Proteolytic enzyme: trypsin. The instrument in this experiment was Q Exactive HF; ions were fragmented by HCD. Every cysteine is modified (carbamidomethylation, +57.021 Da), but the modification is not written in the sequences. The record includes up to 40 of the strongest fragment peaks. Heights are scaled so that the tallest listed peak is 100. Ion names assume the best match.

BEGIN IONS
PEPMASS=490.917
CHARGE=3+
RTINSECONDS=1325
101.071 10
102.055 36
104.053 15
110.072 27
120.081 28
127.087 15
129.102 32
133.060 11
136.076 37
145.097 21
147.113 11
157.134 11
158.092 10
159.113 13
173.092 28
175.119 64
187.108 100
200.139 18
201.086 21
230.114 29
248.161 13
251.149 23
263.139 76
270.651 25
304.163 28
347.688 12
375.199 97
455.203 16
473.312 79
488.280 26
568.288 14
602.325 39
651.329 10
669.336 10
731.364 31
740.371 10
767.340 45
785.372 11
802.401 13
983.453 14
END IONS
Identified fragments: 375.199 y3, 175.119 y1, 602.325 y5, 102.055 imm(E), 731.364 y6, 304.163 y2, 173.092 int. TA, 110.072 imm(H), 488.280 y4, 251.149 b2, 201.086 int. AE, 145.097 int. TA-CO, 455.203 b4, 104.053 imm(M), 568.288 b5, 983.453 b9, 802.401 y7, 785.372 y7-NH3, 158.092 y1-NH3, 651.329 b6-H2O, 669.336 b6, 740.371 b7
Candidate: IHM(ox)GITAENIAER 99%
Modifications: oxidation on M3
Elemental formula: C61H103N19O21S
Theoretical neutral mass: 1469.7297 Da
Explained intensity: 50%
Measured neutral mass: 1469.729 Da
Order taken from the database: I1-H2, M3-G4